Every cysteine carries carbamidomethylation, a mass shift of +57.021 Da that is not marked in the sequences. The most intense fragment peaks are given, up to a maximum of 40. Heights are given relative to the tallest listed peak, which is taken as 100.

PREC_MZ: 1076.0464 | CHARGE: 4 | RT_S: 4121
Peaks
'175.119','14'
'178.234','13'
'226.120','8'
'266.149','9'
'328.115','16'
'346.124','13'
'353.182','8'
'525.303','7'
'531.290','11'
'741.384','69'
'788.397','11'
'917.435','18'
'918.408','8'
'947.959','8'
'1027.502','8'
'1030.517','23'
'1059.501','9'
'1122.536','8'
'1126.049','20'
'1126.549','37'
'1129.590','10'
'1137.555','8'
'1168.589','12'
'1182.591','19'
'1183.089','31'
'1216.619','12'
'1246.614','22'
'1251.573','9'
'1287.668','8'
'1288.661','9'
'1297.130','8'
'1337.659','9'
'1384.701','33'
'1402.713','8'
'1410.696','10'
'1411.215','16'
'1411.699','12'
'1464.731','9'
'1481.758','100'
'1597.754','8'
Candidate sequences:
#1 DTELGEKPLPADASEQGRPSTAIQVTQPPASVLEQEQVER [90%]
Modifications: none | Error: +2.5 ppm | Explained intensity: 80% | Backbone bonds with an ion: 16 of 39 | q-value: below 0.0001 | Stretches of unproven order: D1-E3, L4-A13, S14-R18, P19-A22, V25-Q27, Q35-E36, Q37-E39
Fragment matches: 175.119 is y1; 226.120 is internal QP; 266.149 is y4++; 328.115 is b3-H2O; 346.124 is b3; 353.182 is internal PPAS; 531.290 is y4; 741.384 is y13++; 788.397 is y6; 917.435 is y7; 947.959 is b18++; 1030.517 is y8; 1126.049 is b22++; 1126.549 is b22++ iso1; 1129.590 is y9; 1182.591 is b23++; 1183.089 is b23++ iso1; 1216.619 is y10; 1246.614 is b24++; 1287.668 is y11; 1288.661 is y11 iso1; 1337.659 is b13; 1384.701 is y12; 1410.696 is b27++; 1464.731 is y13-NH3; 1481.758 is y13

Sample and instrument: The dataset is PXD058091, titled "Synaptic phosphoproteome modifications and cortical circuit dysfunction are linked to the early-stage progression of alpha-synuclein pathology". The specimen is from Mus musculus. Conditions of this sample: strain: C57; material: sensorimotor cortex homogenate; treatment: alpha-synuclein preformed fibrils; time: 3 months post-injection; extract: phosphopeptide enrichment (PolyMAC). Proteins were cut into peptides with trypsin. Instrument used: Orbitrap Fusion Lumos. Fragmentation used: HCD.